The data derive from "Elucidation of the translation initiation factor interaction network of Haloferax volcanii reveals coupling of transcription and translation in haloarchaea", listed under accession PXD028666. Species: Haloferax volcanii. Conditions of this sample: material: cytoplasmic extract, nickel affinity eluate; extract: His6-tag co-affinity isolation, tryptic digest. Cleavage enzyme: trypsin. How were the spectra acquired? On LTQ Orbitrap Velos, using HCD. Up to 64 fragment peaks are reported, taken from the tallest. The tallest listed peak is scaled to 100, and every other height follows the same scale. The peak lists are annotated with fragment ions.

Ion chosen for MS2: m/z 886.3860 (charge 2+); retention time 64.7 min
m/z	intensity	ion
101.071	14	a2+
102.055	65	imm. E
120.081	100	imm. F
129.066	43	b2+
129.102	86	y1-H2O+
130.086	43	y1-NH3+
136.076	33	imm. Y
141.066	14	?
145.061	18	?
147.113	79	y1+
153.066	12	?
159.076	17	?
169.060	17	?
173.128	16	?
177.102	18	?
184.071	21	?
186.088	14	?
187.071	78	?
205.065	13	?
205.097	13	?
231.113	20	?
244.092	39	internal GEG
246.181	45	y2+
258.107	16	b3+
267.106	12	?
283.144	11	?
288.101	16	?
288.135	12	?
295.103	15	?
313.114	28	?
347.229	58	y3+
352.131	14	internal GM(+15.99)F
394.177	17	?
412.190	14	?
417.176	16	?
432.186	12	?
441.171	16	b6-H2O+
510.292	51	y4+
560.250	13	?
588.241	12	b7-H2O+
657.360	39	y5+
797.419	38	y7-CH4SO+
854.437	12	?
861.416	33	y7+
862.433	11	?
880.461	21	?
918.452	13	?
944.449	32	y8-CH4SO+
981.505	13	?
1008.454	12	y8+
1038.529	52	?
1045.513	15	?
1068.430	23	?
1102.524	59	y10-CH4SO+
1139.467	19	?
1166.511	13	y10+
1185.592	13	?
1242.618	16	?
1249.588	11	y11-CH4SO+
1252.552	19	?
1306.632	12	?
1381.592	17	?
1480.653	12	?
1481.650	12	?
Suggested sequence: AGEGSGFGTM(+15.99)GM(+15.99)FYTVK (high, 99%)
Theoretical neutral mass: 1770.7593 Da
Intensity explained: 57%
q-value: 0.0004
Precursor neutral mass: 1770.757 Da